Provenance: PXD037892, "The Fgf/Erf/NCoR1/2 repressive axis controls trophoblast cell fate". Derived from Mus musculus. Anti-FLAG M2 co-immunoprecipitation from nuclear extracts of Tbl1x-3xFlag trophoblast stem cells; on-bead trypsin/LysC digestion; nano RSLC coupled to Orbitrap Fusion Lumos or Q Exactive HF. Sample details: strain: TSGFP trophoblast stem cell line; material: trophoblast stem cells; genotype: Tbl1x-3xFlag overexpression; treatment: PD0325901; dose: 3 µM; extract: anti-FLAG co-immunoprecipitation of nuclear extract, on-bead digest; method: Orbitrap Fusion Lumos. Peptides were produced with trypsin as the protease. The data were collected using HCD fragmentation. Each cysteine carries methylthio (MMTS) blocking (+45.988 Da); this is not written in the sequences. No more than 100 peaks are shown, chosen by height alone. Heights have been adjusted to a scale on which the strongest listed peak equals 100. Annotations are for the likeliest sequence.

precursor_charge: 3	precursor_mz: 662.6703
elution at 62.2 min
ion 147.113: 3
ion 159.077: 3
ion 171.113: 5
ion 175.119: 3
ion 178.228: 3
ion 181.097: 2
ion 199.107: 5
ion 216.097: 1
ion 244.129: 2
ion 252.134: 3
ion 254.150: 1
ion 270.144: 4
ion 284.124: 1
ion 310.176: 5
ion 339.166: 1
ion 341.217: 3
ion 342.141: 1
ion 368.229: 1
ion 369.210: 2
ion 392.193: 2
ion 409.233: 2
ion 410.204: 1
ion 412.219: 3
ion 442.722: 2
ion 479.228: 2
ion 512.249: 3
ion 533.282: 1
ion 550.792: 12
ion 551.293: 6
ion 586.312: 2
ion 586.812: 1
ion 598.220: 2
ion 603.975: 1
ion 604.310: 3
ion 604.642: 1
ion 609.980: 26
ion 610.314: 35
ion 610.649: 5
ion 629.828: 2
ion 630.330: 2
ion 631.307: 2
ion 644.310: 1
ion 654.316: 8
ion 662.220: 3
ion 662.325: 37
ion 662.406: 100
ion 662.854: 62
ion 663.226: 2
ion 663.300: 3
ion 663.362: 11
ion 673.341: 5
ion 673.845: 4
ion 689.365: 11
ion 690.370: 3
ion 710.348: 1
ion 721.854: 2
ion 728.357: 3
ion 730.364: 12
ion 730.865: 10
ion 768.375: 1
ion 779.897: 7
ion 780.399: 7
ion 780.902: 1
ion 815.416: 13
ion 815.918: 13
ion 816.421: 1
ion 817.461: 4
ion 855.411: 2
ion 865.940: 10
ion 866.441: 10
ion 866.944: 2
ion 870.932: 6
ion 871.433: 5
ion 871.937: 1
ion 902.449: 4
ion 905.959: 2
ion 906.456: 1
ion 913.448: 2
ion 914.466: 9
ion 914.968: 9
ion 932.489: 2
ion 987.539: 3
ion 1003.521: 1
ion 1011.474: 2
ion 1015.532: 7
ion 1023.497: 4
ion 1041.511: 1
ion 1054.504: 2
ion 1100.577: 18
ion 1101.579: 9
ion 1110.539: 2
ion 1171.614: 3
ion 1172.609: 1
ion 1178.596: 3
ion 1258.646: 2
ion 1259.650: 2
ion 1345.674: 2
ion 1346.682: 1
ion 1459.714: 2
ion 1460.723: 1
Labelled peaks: 147.113 [y1 +K]; 392.193 [y3 +NM]; 479.228 [y4 +S]; 689.365 [y6 +PL]; 817.461 [y7 +K]; 409.233 [y7²⁺]; 932.489 [y8 +D]; 1003.521 [y9 +A]; 1100.577 [y10 +P]; 550.792 [y10²⁺]; 1171.614 [y11 +A]; 586.312 [y11²⁺]; 1258.646 [y12 +S]; 629.828 [y12²⁺]; 1345.674 [y13 +S]; 673.341 [y13²⁺]; 1459.714 [y14 +N]; 730.364 [y14²⁺]; 779.897 [y15²⁺ +V]; 815.416 [y16²⁺ +A]; 865.940 [y17²⁺ +T]; 914.466 [y18²⁺ +P]; 609.980 [y18³⁺]; 159.077 [b2 +SA]; 728.357 [b8]; 721.854 [y14-NH3²⁺]; 905.959 [y18-NH3²⁺]; 339.166 [b4-H2O]; 410.204 [b5-H2O]; 710.348 [b8-H2O]; 171.113 [internal AV]; 181.097 [internal PT-H2O]; 199.107 [internal PT]; 244.129 [internal DK]; 252.134 [internal APT-H2O]; 270.144 [internal APT]; 284.124 [internal PAD]; 369.210 [internal PTAV]; 412.219 [internal PADK]; 551.293 [y10²⁺ M+1]; 586.812 [y11²⁺ M+1]; 610.314 [y18³⁺ M+1]; 610.649 [y18³⁺ M+2]; 630.330 [y12²⁺ M+1]; 673.845 [y13²⁺ M+1]; 690.370 [y6 M+1]; 730.865 [y14²⁺ M+1]; 780.399 [y15²⁺ M+1]; 780.902 [y15²⁺ M+2]; 815.918 [y16²⁺ M+1]; 816.421 [y16²⁺ M+2]; 866.441 [y17²⁺ M+1]; 866.944 [y17²⁺ M+2]; 906.456 [y18-NH3²⁺ M+1]; 914.968 [y18²⁺ M+1]; 1101.579 [y10 M+1]; 1172.609 [y11 M+1]; 1259.650 [y12 M+1]; 1346.682 [y13 M+1]; 1460.723 [y14 M+1]
Putative peptide: SAPTAVNSSAPADKPLSNMK (prob. 0.99)
Modifications: none
Theoretical neutral mass: 1984.9888 Da
Precursor error: +0.1 ppm
Explained intensity: 51%
Protein match: Poly [ADP-ribose] polymerase 1 (Parp1, P11103)
Position in protein: 375-394
Protein's organism: Mus musculus
Measured neutral mass: 1984.989 Da
Specificity: one end was not made by the enzyme
Order not shown by the fragments: S1-A2, P15-L16, N18-M19